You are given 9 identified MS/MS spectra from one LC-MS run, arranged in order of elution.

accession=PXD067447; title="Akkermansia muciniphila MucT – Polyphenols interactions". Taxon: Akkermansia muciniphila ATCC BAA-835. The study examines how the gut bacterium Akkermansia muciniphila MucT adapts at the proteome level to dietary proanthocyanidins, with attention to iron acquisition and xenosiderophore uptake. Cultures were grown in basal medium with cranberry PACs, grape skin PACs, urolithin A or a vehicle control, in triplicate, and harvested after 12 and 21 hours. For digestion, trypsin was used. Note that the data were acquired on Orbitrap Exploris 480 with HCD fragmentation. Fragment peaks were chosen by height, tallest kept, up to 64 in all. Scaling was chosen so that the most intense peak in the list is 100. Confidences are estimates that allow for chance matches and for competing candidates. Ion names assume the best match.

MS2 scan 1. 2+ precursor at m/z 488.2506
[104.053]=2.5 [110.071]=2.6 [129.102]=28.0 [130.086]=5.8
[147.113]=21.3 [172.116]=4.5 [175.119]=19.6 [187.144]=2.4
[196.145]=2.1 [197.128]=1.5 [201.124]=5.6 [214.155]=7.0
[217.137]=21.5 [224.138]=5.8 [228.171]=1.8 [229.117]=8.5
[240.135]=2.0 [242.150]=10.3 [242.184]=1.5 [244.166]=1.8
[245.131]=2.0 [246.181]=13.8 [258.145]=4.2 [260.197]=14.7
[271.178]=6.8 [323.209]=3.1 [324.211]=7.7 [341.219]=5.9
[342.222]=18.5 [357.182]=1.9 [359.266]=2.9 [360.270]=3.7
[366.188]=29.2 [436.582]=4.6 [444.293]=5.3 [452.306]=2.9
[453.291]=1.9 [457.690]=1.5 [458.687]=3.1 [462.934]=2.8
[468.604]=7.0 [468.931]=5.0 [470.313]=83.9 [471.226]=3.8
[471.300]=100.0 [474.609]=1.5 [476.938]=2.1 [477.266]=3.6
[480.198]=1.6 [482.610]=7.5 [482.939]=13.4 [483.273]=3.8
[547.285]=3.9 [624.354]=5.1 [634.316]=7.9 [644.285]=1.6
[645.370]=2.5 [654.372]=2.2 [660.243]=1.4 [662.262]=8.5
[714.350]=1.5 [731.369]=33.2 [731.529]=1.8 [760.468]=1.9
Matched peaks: immonium M at 104.053; y1 at 175.119; a2 at 217.137; b2 at 245.131; y6-H2O++ at 357.182; y6++ at 366.188; y4 at 547.285; y5 at 634.316; y6 at 731.369
ID: MIPSKEDR, probability 99%
Formula: C40H70N12O14S
Explained intensity: 20%

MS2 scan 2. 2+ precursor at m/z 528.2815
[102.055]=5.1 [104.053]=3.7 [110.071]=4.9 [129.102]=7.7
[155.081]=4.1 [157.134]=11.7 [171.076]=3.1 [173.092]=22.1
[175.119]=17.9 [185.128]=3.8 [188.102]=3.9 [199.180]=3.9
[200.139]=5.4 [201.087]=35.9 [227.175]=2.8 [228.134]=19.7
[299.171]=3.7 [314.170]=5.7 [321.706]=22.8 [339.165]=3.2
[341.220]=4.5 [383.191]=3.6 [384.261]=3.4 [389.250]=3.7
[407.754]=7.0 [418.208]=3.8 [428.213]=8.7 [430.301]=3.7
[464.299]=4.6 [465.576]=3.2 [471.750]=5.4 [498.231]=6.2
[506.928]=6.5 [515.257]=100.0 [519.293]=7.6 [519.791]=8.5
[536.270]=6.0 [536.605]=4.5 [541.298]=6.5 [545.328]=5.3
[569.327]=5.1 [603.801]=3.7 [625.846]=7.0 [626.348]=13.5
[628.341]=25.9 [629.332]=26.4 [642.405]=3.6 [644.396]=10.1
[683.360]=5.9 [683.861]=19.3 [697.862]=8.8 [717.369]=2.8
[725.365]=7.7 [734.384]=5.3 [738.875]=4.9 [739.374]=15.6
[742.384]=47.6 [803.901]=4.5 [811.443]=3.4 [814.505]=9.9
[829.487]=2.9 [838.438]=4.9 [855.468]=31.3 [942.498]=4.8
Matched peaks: immonium E at 102.055; a2 at 173.092; y1 at 175.119; int(LN-CO) at 200.139; b2 at 201.087; int(LN) at 228.134; b3 at 314.170; int(LNL) at 341.220; y3 at 418.208; b4 at 428.213; y4-NH3 at 498.231; y4 at 515.257; b5 at 541.298; y5 at 628.341; y6 at 742.384; y7-NH3 at 838.438; y7 at 855.468
ID: AELNLPQDR, probability 90%
Formula: C44H74N14O16
Explained intensity: 53%

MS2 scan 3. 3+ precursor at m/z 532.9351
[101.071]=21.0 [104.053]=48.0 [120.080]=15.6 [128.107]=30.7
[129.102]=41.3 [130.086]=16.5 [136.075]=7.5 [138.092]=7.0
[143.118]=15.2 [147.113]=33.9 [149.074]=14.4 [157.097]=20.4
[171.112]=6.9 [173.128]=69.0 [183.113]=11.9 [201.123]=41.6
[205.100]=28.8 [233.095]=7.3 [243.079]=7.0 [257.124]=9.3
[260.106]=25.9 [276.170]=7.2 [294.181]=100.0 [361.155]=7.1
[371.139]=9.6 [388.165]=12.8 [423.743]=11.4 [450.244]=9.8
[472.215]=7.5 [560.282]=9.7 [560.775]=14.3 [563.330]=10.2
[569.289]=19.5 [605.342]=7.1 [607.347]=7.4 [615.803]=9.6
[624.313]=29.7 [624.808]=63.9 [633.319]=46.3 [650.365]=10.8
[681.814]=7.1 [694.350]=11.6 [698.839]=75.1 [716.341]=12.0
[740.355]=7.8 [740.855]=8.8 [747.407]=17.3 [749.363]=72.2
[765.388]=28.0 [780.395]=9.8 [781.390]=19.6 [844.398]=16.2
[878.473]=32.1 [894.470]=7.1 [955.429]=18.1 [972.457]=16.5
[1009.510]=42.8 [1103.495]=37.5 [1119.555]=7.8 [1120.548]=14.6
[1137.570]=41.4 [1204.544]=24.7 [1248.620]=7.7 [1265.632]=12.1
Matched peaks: immonium Q at 101.071; immonium M at 104.053; immonium F at 120.080; y1-H2O at 129.102; y1-NH3 at 130.086; y1 at 147.113; a2 at 173.128; b2-H2O at 183.113; b2 at 201.123; int(TM-CO) at 205.100; int(TM) at 233.095; int(QQ) at 257.124; int(MQ) at 260.106; y2-H2O at 276.170; y2 at 294.181; int(TMQ) at 361.155; int(MQQ) at 388.165; int(ARED) at 472.215; y9-H2O++ at 560.282; y9-NH3++ at 560.775; y9++ at 569.289; y10-H2O++ at 624.313; y10-NH3++ at 624.808; y10++ at 633.319; y5 at 694.350; y11++ at 698.839; y12-H2O++ at 740.355; y12-NH3++ at 740.855; y12++ at 749.363; y6 at 765.388; y7 at 878.473; y8 at 1009.510; y9-H2O at 1119.555; y9-NH3 at 1120.548; y9 at 1137.570; y10 at 1265.632
ID: VTMQQMLAREDFK, probability 99%
Formula: C68H113N19O21S2
Explained intensity: 73%

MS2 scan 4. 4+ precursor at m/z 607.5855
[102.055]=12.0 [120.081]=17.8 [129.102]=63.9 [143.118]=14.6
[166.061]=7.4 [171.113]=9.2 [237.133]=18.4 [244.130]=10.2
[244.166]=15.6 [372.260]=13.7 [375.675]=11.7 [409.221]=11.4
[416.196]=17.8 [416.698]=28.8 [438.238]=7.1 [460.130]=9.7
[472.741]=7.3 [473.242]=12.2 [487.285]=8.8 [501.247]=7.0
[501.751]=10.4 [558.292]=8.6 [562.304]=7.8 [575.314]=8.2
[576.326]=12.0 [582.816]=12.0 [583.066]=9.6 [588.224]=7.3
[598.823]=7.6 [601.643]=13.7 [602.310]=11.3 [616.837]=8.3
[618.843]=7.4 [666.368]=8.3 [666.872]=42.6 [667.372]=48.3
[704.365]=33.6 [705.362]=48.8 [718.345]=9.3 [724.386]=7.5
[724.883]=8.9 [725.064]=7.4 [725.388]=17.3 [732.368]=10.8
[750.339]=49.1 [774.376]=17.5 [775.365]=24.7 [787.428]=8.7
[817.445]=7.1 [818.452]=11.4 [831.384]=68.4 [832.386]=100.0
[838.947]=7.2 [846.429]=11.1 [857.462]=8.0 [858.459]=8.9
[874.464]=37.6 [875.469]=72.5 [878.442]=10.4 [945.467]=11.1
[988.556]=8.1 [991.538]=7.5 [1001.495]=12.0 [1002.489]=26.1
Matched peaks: immonium E at 102.055; immonium F at 120.081; b2 at 237.133; y6++ at 375.675; y3 at 409.221; y19++++ at 582.816; y19++++ 13C at 583.066; y10++ at 616.837; y11++ at 666.368; y6 at 750.339; y13++ at 787.428; y7 at 878.442; y8 at 991.538
ID: VHQFDKVELVQILKPEDSFR, probability 90%
Formula: C111H175N29O32
Explained intensity: 16%
Likely interfering peptide: KDIFAELGLGGDDDKPK, charge 3, m/z 606.65; its peaks: b2 at 244.130; y2 at 244.166; y3 at 372.260; y4 at 487.285; b6 at 704.365; b7 at 817.445; y8 at 831.384; b8 at 874.464; y10 at 1001.495

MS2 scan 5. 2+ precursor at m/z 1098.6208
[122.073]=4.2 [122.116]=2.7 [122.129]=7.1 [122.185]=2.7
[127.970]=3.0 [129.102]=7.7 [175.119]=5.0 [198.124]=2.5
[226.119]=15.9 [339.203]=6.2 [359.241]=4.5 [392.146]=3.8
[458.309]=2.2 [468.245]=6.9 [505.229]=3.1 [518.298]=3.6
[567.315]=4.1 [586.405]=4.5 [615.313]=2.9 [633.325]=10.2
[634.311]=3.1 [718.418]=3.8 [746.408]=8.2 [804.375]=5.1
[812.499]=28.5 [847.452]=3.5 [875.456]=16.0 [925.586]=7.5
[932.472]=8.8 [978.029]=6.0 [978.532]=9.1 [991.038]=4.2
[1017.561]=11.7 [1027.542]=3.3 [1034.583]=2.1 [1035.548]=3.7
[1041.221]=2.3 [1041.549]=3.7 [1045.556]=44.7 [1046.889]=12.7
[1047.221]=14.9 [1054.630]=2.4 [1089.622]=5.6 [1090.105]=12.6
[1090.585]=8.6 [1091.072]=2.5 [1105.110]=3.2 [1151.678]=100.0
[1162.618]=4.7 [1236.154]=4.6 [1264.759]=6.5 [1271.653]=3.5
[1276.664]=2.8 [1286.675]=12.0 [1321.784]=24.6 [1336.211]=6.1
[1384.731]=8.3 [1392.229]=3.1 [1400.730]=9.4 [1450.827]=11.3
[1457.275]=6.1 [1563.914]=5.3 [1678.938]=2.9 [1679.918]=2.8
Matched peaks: y1 at 175.119; y3 at 359.241; int(FED) at 392.146; y4 at 458.309; int(IFED) at 505.229; b4 at 518.298; y5 at 586.405; b5-H2O at 615.313; b5 at 633.325; a6 at 718.418; b6 at 746.408; y7 at 812.499; a7 at 847.452; b7 at 875.456; y8 at 925.586; b8 at 932.472; y17++ at 978.029; y17++ 13C at 978.532; a9 at 1017.561; b9-H2O at 1027.542; b9 at 1045.556; y9 at 1054.630; p-H2O++ at 1089.622; p-NH3++ at 1090.105; y10 at 1151.678; y11 at 1264.759; b11 at 1271.653; y12 at 1321.784; b12 at 1384.731; y13 at 1450.827; y14 at 1563.914; y15 at 1678.938
ID: KIFEDLEGLPEIPEKVALR, probability 99%
Formula: C101H166N24O30
Explained intensity: 67%

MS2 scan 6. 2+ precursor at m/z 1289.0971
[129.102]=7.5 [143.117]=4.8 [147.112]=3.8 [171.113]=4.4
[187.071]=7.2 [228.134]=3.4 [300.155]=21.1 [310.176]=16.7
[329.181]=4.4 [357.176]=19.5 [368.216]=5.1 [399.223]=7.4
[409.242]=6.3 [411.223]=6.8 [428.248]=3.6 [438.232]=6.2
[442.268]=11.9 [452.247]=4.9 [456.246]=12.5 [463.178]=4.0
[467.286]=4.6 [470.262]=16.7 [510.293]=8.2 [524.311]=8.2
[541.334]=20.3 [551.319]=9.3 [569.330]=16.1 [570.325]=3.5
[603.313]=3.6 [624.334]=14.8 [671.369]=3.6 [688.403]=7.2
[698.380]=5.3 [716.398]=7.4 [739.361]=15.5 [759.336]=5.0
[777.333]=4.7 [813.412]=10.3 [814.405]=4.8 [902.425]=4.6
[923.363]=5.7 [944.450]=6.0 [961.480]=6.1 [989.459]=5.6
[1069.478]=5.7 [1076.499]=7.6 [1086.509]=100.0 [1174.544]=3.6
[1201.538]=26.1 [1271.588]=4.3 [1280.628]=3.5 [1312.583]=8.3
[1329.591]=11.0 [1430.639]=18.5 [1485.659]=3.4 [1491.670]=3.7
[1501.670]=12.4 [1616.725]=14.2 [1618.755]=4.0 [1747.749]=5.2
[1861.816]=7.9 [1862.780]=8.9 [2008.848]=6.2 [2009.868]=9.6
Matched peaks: y1-H2O at 129.102; a2 at 143.117; y1 at 147.112; b2 at 171.113; int(GE) at 187.071; b3 at 228.134; int(IGE) at 300.155; y2 at 310.176; a4 at 329.181; b4 at 357.176; int(GELV) at 399.223; y3 at 409.242; a5 at 442.268; b5-H2O at 452.247; int(DPSY) at 463.178; b5 at 470.262; y4 at 510.293; a6 at 541.334; b6-H2O at 551.319; b6 at 569.330; y5 at 624.334; a7 at 688.403; b7-H2O at 698.380; b7 at 716.398; y6 at 739.361; b8-NH3 at 813.412; y7 at 902.425; b9-NH3 at 944.450; b9 at 961.480; y8 at 989.459; y9-NH3 at 1069.478; b10 at 1076.499; y9 at 1086.509; y10 at 1201.538; y11-NH3 at 1312.583; y11 at 1329.591; y12 at 1430.639; b14 at 1491.670; y13 at 1501.670; y14 at 1616.725; y15 at 1747.749; y17 at 2008.848; y17 13C at 2009.868
ID: GIGELVFNMDATQDPSYDNTVYK, probability 99%
Formula: C113H169N27O40S
Explained intensity: 82%

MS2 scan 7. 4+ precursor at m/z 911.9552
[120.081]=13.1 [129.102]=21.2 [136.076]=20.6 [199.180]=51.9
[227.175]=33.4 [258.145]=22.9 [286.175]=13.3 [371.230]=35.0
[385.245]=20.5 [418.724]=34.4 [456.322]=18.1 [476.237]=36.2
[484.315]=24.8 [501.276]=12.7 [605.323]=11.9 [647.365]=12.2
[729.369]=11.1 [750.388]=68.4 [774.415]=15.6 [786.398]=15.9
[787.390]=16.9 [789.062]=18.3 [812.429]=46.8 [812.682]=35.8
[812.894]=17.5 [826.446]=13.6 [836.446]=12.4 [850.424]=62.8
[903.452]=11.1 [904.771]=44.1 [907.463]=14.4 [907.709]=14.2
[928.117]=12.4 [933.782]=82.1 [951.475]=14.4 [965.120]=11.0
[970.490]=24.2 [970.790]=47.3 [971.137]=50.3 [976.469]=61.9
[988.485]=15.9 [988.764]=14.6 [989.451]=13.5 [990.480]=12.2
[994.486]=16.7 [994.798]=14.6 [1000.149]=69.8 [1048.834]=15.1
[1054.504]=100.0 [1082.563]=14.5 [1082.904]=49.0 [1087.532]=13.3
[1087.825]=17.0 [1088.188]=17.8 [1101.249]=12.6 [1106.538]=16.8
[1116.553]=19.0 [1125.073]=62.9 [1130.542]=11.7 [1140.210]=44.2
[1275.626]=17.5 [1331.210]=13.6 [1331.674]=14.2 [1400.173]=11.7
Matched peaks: immonium F at 120.081; immonium Y at 136.076; a2 at 199.180; b2 at 227.175; int(TGV) at 258.145; int(ITGV) at 371.230; b4 at 385.245; y7++ at 418.724; a5 at 456.322; y8++ at 476.237; b5 at 484.315; y19+++ at 750.388; y7 at 836.446; y22+++ at 850.424; y23+++ at 904.771; p-H2O++++ at 907.463; p-NH3++++ at 907.709; y24+++ at 933.782; y8 at 951.475; y25+++ at 976.469; y26+++ at 1000.149; y27+++ at 1054.504; y28+++ at 1087.532; y29+++ at 1106.538; y19-NH3++ at 1116.553; y19++ at 1125.073; y30+++ at 1140.210; y24++ at 1400.173
ID: LITGVYAQSYGQDPLVEEVRKMTDDFAERTGR, probability 90%
Formula: C158H250N44O53S
Explained intensity: 60%

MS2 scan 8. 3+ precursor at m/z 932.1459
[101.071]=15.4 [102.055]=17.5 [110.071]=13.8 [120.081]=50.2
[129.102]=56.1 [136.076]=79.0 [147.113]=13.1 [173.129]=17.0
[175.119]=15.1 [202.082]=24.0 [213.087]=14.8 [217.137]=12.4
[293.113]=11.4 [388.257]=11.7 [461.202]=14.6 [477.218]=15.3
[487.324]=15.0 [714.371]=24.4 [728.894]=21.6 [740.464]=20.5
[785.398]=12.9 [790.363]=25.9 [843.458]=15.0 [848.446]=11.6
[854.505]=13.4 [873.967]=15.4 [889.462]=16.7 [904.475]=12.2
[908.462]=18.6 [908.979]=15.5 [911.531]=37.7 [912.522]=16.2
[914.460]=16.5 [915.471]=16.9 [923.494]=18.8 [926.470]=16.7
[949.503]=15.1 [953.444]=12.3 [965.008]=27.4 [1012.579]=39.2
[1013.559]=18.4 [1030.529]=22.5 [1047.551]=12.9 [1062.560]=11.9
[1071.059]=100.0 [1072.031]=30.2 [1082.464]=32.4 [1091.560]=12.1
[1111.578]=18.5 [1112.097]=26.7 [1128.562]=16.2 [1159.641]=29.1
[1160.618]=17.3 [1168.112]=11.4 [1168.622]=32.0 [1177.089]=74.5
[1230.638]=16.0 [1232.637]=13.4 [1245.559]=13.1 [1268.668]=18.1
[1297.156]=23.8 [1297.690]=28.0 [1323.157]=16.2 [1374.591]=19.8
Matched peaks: immonium Q at 101.071; immonium E at 102.055; immonium F at 120.081; y1-H2O at 129.102; y1 at 147.113; b2 at 202.082; y3 at 388.257; y4 at 487.324; y7 at 740.464; y8 at 854.505; y9 at 911.531; p-NH3+++ at 926.470; y10 at 1012.579; y20++ at 1111.578; y11 at 1159.641; y21++ at 1168.112; y24++ at 1268.668; y25++ at 1297.156
ID: SNGGGSLEEVRLMTGFFTGNGPVVQIK, probability 90%
Formula: C122H196N34O39S
Explained intensity: 30%

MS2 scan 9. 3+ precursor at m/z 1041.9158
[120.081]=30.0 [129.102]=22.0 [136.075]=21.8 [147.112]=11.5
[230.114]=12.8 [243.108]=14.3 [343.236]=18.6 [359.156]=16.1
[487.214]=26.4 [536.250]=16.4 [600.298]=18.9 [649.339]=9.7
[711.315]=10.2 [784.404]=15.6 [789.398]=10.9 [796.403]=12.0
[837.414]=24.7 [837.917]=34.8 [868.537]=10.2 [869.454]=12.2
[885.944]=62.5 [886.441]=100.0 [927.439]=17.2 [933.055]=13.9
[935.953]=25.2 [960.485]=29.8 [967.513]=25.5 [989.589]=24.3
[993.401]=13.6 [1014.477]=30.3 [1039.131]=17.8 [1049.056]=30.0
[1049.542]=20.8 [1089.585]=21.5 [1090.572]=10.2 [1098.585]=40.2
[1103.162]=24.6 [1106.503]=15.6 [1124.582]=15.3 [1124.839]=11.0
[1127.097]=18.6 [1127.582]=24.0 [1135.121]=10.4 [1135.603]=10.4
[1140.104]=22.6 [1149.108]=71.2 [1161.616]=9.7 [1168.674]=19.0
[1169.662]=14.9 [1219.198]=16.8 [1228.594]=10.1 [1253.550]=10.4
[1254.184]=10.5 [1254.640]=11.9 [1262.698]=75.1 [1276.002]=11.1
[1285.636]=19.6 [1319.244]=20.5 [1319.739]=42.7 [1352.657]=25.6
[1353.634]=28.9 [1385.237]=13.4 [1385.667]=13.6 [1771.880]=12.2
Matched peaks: y1-H2O at 129.102; y1 at 147.112; b3 at 230.114; y3 at 343.236; b4 at 359.156; b5 at 487.214; b6 at 600.298; y16++ at 868.537; y17++ at 933.055; y18++ at 989.589; y19++ at 1039.131; y20++ at 1103.162; y21++ at 1168.674; y22++ at 1219.198; y23-NH3++ at 1254.184; y23++ at 1262.698; y24++ at 1319.244; y24++ 13C at 1319.739
ID: TGAEQISTMQVLENGQVVLIRLEGITPVK, probability 90%
Formula: C136H235N37O44S
Explained intensity: 28%